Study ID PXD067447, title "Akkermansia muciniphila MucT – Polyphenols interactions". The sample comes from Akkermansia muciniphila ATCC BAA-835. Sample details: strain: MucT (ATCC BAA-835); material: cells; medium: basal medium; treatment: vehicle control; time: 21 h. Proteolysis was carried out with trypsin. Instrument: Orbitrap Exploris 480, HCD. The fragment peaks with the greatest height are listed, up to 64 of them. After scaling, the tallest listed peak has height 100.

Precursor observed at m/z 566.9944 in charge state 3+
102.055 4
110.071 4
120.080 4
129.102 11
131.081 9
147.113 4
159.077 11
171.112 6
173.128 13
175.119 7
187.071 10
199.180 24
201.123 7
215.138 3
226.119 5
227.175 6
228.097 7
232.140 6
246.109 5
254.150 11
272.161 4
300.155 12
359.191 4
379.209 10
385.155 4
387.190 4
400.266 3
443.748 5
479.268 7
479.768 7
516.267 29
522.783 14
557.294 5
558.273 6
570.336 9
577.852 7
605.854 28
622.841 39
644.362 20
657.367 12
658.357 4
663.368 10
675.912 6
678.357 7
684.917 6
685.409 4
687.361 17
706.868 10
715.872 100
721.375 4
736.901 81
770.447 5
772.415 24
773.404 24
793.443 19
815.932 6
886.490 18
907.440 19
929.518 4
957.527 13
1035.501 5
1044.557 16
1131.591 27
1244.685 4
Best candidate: IIFDGRNILSPANLR (75%); IIFDGRNILSPANIR (20%)
The sequence fits with Ile and with Leu.
Peak annotations (first sequence): y1 at 175.119, y5 at 570.336, y6 at 657.367, y7 at 770.447, y11(2+) at 605.854, y12(2+) at 663.368, y13(2+) at 736.901, y14(2+) at 793.443, b2 at 227.175, b8 at 929.518, a2 at 199.180, imm(F) at 120.080
Probably mixed in: ASLGEISSALEKHFGR/3 at m/z 567.97, with b2 at 159.077, y2 at 232.140, b3 at 272.161, y3 at 379.209, y4 at 516.267, y5 at 644.362, y6 at 773.404, y7 at 886.490, y8 at 957.527, y9 at 1044.557, y10 at 1131.591